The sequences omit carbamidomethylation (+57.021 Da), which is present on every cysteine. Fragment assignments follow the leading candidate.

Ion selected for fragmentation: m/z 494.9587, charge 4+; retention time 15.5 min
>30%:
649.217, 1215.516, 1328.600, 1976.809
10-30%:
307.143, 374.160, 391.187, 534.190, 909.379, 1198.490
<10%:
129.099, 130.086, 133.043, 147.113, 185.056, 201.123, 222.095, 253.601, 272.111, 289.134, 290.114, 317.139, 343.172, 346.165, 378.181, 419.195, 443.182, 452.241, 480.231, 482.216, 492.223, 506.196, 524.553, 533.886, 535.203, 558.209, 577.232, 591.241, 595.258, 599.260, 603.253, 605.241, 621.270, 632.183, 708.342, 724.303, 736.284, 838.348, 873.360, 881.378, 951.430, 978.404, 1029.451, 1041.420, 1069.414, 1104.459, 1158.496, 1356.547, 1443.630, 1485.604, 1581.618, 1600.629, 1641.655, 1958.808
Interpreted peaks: y1 +K (147.113) | y2 +C (307.143) | y3 +A (378.181) | y4 +N (492.223) | y5 +E (621.270) | y7 +HD (873.360) | y8 +R (1029.451) | y9 +E (1158.496) | y10 +G (1215.516) | y11 +L (1328.600) | y12 +D (1443.630) | b2 +RC (317.139) | b3 +G (374.160) | b4 +C (534.190) | b5 +D (649.217) | b9 (1104.459) | b11 +HD (1356.547) | b12 +E (1485.604) | b13(3+) +N (533.886) | y1-NH3 (130.086) | y2-H2O (289.134) | y2-NH3 (290.114) | y5-H2O (603.253) | y10-NH3 (1198.490) | y10-H2O(2+) (599.260) | b13-H2O (1581.618) | a3 (346.165) | a4 (506.196) | precursor (1976.809) | int. GER (343.172) | int. GERH (480.231) | imm C(cam) (133.043)
Putative peptide: RCGCDLGERHDENACK
Confidence: very strong
PTMs: only the fixed ones
Calculated mass: 1975.8047 Da
Error: +0.5 ppm
Share of listed intensity explained: 76%
Bond coverage: 13 of 15
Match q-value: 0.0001
Species: Plasmodium falciparum
Neutral mass: 1975.806 Da
Order not shown by the fragments: R1-C2, H10-D11

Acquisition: The sample material stems from Plasmodium falciparum 3D7. Sample details: strain: 3D7; material: schizont-stage parasites (saponin-lysed infected erythrocytes); treatment: vehicle (DMSO); time: 11 hours labelling, 34 to 45 hours post-invasion; medium: RPMI 1640 with Albumax II; extract: YnMyr-labelled proteins, neutravidin enriched. Proteolysis: trypsin. Instrument of acquisition: Q Exactive.